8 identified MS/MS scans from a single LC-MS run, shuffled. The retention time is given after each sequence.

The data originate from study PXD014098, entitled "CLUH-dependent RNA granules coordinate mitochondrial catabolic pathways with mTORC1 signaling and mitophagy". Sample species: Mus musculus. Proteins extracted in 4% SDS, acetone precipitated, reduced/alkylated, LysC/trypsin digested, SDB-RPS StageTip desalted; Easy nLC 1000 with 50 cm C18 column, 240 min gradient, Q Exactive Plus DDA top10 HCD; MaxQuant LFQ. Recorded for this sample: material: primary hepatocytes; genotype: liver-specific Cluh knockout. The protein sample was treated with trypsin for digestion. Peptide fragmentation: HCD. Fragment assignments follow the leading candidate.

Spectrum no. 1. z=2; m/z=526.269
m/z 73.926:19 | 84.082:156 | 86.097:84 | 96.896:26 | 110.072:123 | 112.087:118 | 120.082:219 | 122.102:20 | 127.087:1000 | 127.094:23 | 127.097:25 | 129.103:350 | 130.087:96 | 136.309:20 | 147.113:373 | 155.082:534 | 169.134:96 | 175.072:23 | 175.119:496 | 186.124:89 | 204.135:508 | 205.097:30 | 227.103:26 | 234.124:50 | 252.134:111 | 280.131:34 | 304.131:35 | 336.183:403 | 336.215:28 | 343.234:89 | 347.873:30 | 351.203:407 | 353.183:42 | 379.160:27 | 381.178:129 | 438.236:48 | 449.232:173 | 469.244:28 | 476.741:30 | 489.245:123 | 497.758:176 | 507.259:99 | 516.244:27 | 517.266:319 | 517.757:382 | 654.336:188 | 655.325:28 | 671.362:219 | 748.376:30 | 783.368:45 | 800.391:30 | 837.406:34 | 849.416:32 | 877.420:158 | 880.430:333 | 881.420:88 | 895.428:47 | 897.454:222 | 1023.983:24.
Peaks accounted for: 175.119 y1 +R, 671.362 y5, 336.183 y5^2, 897.454 y7 +PE, 449.232 y7^2, 497.758 y8^2 +P, 155.082 b2 +GP, 252.134 b3 +P, 381.178 b4 +E, 748.376 b7 +PNR, 877.420 b8 +E, 654.336 y5-NH3, 783.368 y6-NH3, 880.430 y7-NH3, 489.245 y8-NH3^2, 234.124 b3-H2O, 127.087 a2, 353.183 a4, 517.266 prec-H2O^2, 517.757 prec-NH3^2, 227.103 internal PE, 112.087 imm(R-NH3)
Matches:
  GPPEPNRER (99%)
Recorded at 13.0 min

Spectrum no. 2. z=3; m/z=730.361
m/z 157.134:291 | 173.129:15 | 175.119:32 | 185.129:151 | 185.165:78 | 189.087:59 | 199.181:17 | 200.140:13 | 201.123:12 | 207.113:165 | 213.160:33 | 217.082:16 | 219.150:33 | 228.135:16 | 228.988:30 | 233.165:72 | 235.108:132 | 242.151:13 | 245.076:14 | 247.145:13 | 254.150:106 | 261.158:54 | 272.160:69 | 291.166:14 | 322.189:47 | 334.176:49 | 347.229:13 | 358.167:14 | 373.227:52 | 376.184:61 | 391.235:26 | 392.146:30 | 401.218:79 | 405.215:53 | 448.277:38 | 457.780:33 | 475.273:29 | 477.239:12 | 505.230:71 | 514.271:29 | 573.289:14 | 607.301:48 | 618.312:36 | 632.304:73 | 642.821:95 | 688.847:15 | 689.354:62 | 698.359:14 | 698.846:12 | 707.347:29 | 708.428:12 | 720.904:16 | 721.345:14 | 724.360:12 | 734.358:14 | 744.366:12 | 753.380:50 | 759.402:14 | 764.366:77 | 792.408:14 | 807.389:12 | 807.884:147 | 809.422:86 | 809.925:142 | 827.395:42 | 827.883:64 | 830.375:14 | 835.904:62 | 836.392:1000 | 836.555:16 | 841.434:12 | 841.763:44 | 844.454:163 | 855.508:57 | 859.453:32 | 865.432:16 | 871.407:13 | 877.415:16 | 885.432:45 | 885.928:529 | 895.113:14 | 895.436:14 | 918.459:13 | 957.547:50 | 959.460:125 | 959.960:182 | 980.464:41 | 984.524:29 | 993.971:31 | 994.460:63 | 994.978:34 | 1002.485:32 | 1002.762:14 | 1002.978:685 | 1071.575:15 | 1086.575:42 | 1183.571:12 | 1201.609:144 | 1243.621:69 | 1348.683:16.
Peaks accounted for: 175.119 y1 +R, 475.273 y4 +RGS, 514.271 y8^2, 607.301 y10^2 +GE, 642.821 y11^2 +A, 707.347 y12^2 +Q[+0.9840], 764.366 y13^2 +N, 807.884 y14^2 +S, 836.392 y15^2 +G, 885.928 y16^2 +V, 959.460 y17^2 +F, 1002.978 y18^2 +S, 185.129 b2 +AI, 272.160 b3 +S, 734.358 y6-NH3, 827.883 y15-NH3^2, 877.415 y16-NH3^2, 993.971 y18-H2O^2, 994.460 y18-NH3^2, 254.150 b3-H2O, 401.218 b4-H2O, 157.134 a2, 724.360 prec-H2O^3, 173.129 internal IS-CO, 201.123 internal IS, 207.113 internal SF-CO, 219.150 internal FV-CO, 233.165 internal IF-CO, 235.108 internal SF, 247.145 internal FV, 261.158 internal IF, 334.176 internal SFV, 959.960 y17^2 M+1
Matches:
  AISFVGSNQ[+0.9840]AGEYIFERGSR (90%)
  AISFVGSN[+0.9840]QAGEYIFERGSR (10%)
Recorded at 140.3 min

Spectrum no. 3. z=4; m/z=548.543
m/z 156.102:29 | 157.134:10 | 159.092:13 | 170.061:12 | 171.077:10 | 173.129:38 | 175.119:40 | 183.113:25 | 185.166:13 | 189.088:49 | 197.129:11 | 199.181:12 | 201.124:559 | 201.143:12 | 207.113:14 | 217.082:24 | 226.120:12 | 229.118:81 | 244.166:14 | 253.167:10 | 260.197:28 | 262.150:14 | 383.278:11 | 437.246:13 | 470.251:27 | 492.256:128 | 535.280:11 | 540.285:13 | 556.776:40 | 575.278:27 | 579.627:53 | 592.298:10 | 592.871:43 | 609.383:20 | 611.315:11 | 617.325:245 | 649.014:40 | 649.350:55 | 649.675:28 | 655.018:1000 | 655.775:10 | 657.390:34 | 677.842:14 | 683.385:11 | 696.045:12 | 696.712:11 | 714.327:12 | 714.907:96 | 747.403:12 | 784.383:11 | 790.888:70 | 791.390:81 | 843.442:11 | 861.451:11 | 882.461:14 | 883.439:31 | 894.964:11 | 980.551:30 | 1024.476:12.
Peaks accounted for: 175.119 y1 +R, 470.251 y4 +HSA, 714.327 y6 +N[+0.9840]E, 492.256 y8^2 +LR, 556.776 y9^2 +E, 677.842 y11^2 +LE, 790.888 y13^2 +PE, 579.627 y14^3 +R, 617.325 y15^3 +L, 655.018 y16^3 +L, 229.118 b2 +DI, 861.451 b14^2, 201.124 a2, 383.278 internal LLR, 791.390 y13^2 M+1
Matches:
  DILLRPELEELRN[+0.9840]EHSAR (95%)
Recorded at 121.1 min

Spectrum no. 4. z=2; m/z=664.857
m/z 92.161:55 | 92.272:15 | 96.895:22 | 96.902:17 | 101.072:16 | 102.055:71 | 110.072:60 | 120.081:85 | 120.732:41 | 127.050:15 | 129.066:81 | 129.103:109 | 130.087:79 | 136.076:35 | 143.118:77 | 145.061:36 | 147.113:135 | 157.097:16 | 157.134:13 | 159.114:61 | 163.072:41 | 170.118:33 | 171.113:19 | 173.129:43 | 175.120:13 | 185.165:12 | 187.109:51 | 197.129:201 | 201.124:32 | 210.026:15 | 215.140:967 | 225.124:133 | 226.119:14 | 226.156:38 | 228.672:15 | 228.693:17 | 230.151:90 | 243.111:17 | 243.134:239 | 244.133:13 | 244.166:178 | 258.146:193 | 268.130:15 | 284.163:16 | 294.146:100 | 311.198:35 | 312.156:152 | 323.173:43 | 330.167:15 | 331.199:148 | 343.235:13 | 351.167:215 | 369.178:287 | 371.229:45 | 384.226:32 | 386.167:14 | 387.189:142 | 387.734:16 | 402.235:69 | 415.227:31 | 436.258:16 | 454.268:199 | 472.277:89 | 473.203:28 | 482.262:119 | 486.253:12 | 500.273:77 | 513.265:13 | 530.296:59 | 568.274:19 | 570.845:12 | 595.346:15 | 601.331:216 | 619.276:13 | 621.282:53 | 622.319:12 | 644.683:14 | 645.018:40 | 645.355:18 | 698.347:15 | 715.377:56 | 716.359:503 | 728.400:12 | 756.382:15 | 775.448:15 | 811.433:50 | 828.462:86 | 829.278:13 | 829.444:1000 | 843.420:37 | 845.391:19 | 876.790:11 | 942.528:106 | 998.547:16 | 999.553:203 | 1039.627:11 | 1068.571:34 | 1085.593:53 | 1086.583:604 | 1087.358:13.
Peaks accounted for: 147.113 y1 +K, 244.166 y2 +P, 331.199 y3 +S, 402.235 y4 +A, 530.296 y5 +Q, 601.331 y6 +A, 716.359 y7 +N[+0.9840], 829.444 y8 +I, 415.227 y8^2, 942.528 y9 +I, 999.553 y10 +G, 1086.583 y11 +S, 243.134 b2 +EI, 330.167 b3 +S, 387.189 b4 +G, 500.273 b5 +I, 129.103 y1-H2O, 130.087 y1-NH3, 226.156 y2-H2O, 384.226 y4-H2O, 513.265 y5-NH3, 698.347 y7-H2O, 811.433 y8-H2O, 1068.571 y11-H2O, 225.124 b2-H2O, 312.156 b3-H2O, 369.178 b4-H2O, 482.262 b5-H2O, 595.346 b6-H2O, 102.055 a1, 215.140 a2, 472.277 a5, 127.050 internal SG-H2O, 143.118 internal GI-CO, 145.061 internal SG, 171.113 internal GI, 173.129 internal IS-CO, 201.124 internal IS, 258.146 internal ISG, 371.229 internal ISGI, 386.167 internal N[+0.9840]AQA, 101.072 imm(Q)
Matches:
  EISGIIN[+0.9840]AQASPK (99%)
Recorded at 89.2 min

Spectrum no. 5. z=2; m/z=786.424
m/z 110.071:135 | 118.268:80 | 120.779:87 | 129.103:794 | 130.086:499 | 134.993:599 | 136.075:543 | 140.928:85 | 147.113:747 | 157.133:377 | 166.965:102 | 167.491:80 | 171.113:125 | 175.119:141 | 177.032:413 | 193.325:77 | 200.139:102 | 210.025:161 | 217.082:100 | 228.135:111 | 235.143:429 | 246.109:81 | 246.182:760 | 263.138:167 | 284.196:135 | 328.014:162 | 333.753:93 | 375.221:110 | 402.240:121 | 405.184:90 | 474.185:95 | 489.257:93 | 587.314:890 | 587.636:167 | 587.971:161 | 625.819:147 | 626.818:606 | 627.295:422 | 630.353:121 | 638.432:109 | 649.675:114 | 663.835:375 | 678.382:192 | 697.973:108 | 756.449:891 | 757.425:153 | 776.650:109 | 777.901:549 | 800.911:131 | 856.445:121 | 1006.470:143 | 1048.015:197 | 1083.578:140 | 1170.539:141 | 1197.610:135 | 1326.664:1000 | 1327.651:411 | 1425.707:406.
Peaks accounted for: 147.113 y1 +K, 246.182 y2 +V, 375.221 y3 +E, 489.257 y4 +N, 678.382 y11^2, 217.082 b2 +SQ[+0.9840], 474.185 b4 +QE, 856.445 b7 +ILR, 1083.578 b9 +QV, 1197.610 b10 +N, 1326.664 b11 +E, 663.835 b11^2, 1425.707 b12 +V, 129.103 y1-H2O, 130.086 y1-NH3, 777.901 prec-NH3^2
Matches:
  SQ[+0.9840]QEILRQVNEVK (98%)
Recorded at 81.7 min

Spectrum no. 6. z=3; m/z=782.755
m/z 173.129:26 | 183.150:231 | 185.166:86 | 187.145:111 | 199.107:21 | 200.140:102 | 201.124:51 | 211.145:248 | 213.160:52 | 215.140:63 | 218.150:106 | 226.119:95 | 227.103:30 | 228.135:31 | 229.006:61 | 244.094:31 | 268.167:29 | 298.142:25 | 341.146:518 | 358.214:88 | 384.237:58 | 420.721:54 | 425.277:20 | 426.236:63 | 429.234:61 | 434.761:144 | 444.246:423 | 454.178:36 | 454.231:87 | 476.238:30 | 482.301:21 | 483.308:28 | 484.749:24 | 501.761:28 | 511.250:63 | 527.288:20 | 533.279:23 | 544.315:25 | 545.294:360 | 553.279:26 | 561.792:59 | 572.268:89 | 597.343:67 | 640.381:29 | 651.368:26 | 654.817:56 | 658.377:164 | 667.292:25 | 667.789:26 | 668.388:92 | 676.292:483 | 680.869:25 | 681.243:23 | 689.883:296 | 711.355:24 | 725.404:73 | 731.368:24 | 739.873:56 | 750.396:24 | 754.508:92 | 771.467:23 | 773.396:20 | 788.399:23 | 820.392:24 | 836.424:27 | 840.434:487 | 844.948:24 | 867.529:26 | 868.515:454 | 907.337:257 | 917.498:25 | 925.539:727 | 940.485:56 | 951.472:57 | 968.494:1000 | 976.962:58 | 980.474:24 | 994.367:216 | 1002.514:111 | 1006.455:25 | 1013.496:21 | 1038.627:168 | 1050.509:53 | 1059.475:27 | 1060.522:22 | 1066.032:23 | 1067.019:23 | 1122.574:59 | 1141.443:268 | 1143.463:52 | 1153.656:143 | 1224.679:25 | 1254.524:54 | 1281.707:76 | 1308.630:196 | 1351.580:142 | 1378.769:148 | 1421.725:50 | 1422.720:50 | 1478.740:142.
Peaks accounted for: 218.150 y2 +AK, 444.246 y4 +PQ[+0.9840], 545.294 y5 +T, 658.377 y6 +I, 771.467 y7 +L, 868.515 y8 +P, 434.761 y8^2, 925.539 y9 +G, 1038.627 y10 +L, 1153.656 y11 +D, 1224.679 y12 +A, 1281.707 y13 +G, 1378.769 y14 +P, 689.883 y14^2, 228.135 b2 +NL, 384.237 b3 +R, 483.308 b4 +V, 597.343 b5 +N, 668.388 b6 +A, 725.404 b7 +G, 840.434 b8 +D, 420.721 b8^2, 968.494 b9 +Q, 484.749 b9^2, 533.279 b10^2 +P, 1122.574 b11 +G, 561.792 b11^2, 1308.630 b13 +AD, 654.817 b13^2, 1421.725 b14 +L, 711.355 b14^2, 1478.740 b15 +G, 739.873 b15^2, 788.399 b16^2 +P, 844.948 b17^2 +L, 201.124 y2-NH3, 426.236 y4-H2O, 527.288 y5-H2O, 680.869 y14-H2O^2, 651.368 b6-NH3, 951.472 b9-NH3, 476.238 b9-NH3^2, 553.279 b11-NH3^2, 731.368 b15-NH3^2, 836.424 b17-NH3^2, 200.140 a2, 183.150 internal PL-CO, 187.145 internal IT-CO, 199.107 internal TP, 211.145 internal PL, 215.140 internal IT, 226.119 internal QP, 227.103 internal PQ[+0.9840], 244.094 internal DQ, 268.167 internal LGP, 298.142 internal PQ[+0.9840]A, 341.146 internal DQP, 425.277 internal PLIT, 454.231 internal PGADL, 511.250 internal PGADLG, 1422.720 b14 M+1
Matches:
  NLRVNAGDQPGADLGPLITPQ[+0.9840]AK (98%)
Recorded at 130.8 min

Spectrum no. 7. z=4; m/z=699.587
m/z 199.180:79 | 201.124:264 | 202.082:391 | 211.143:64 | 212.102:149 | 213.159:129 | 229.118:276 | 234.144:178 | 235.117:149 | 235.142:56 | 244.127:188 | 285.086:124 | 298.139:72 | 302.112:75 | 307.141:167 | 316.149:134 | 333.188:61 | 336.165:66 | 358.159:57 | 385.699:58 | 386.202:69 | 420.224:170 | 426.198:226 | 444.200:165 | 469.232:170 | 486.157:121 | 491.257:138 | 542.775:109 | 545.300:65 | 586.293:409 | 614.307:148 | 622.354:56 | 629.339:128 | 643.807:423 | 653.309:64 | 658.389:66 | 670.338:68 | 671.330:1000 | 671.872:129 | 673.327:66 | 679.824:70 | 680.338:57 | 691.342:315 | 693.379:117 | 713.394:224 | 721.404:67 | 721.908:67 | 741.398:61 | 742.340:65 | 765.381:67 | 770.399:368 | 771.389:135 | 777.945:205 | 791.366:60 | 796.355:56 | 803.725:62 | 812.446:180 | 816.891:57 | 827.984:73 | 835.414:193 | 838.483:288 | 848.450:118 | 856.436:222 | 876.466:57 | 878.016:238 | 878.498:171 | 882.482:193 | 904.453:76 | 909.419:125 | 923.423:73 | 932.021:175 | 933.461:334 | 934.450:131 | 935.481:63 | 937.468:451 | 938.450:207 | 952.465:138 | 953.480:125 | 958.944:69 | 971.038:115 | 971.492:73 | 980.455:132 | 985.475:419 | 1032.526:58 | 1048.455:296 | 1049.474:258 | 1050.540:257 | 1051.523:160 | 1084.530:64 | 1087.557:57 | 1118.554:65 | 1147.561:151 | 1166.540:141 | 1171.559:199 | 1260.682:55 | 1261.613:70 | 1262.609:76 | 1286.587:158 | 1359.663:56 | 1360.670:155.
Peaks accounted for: 307.141 y2 +C[+57.0215]K, 444.200 y3 +H, 614.307 y5 +GL, 671.330 y6 +G, 336.165 y6^2, 770.399 y7 +V, 385.699 y7^2, 933.461 y8 +Y, 1147.561 y10 +VD, 1261.613 y11 +N, 679.824 y12^2 +P, 491.257 y13^3 +L, 835.414 y15^2 +PT, 952.465 y17^2 +PH, 202.082 b2 +SN, 486.157 b4-NH3, 923.423 b16-NH3^2, 358.159 internal DLE, 426.198 internal PNVD, 622.354 internal PTLPNV, 1262.609 y11 M+1
Matches:
  SNWDLEFPHPTLPNVDYVGGLHC[+57.0215]K (98%)
Recorded at 177.9 min

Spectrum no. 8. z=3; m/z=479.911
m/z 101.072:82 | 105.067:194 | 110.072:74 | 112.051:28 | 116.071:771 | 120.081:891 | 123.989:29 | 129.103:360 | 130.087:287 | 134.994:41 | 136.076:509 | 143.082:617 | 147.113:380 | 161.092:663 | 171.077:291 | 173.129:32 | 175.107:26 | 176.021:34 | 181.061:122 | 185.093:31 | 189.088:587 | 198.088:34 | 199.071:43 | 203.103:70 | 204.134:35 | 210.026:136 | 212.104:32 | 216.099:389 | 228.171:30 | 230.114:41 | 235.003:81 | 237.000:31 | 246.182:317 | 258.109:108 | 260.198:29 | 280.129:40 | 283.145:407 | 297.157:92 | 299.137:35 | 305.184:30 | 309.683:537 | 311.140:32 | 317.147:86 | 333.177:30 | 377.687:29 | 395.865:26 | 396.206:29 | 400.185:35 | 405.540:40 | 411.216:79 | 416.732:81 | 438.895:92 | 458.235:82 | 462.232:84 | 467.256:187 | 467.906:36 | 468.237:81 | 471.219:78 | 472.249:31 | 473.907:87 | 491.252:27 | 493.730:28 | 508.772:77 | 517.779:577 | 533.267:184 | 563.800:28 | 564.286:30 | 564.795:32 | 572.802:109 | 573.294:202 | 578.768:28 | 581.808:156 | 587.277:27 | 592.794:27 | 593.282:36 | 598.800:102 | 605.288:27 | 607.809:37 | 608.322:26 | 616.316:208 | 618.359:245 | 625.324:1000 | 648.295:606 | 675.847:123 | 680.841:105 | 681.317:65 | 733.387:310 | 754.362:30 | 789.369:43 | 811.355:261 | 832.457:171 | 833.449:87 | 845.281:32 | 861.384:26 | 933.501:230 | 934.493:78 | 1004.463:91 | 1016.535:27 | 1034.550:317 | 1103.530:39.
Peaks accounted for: 147.113 y1 +K, 246.182 y2 +V, 618.359 y5 +SRE, 309.683 y5^2, 733.387 y6 +D, 832.457 y7 +V, 416.732 y7^2, 933.501 y8 +T, 467.256 y8^2, 1034.550 y9 +T, 517.779 y9^2, 581.808 y10^2 +Q, 625.324 y11^2 +S, 675.847 y12^2 +T, 189.088 b2 +ST, 129.103 y1-H2O, 130.087 y1-NH3, 228.171 y2-H2O, 1016.535 y9-H2O, 508.772 y9-H2O^2, 572.802 y10-H2O^2, 573.294 y10-NH3^2, 616.316 y11-H2O^2, 171.077 b2-H2O, 258.109 b3-H2O, 161.092 a2, 473.907 prec-H2O^3, 175.107 internal TT-CO, 185.093 internal TT-H2O, 198.088 internal SQ-H2O, 203.103 internal TT, 212.104 internal QT-H2O, 216.099 internal SQ, 230.114 internal QT, 299.137 internal TSQ-H2O, 317.147 internal TSQ, 458.235 internal VDSR, 472.249 internal SREV, 101.072 imm(Q)
Matches:
  STSQTTVDSREVK (99%)
Recorded at 20.4 min